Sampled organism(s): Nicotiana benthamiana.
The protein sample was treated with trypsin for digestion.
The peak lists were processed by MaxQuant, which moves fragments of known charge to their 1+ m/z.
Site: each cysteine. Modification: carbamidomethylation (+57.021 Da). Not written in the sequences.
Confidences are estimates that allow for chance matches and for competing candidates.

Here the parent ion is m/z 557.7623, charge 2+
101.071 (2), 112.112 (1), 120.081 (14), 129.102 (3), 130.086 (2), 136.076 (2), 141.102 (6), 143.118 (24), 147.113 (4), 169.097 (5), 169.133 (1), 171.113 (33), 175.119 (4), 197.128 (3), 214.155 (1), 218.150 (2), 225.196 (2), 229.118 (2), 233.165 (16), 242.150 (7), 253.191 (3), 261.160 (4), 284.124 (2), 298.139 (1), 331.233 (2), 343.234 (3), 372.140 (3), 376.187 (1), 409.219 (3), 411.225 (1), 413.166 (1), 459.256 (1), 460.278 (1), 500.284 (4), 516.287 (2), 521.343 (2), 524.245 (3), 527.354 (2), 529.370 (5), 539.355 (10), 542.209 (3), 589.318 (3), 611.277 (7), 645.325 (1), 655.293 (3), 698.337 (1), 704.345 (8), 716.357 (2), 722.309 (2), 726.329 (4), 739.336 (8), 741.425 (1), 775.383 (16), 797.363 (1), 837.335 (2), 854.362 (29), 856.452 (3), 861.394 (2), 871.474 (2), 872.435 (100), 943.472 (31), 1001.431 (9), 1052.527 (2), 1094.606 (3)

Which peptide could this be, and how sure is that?
LFDQSDAYR (prob. 99%)

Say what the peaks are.
y1 175.12
y3 409.22
y4 524.25
y5 611.28
y6 739.34
y7 854.36
y8 1001.43
b2 261.16
b3 376.19
y6-NH3 722.31
y7-NH3 837.34
a2 233.17
Q immonium 101.07
F immonium 120.08
Y immonium 136.08

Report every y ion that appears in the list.
y1, y3, y4, y5, y6, y7 and y8.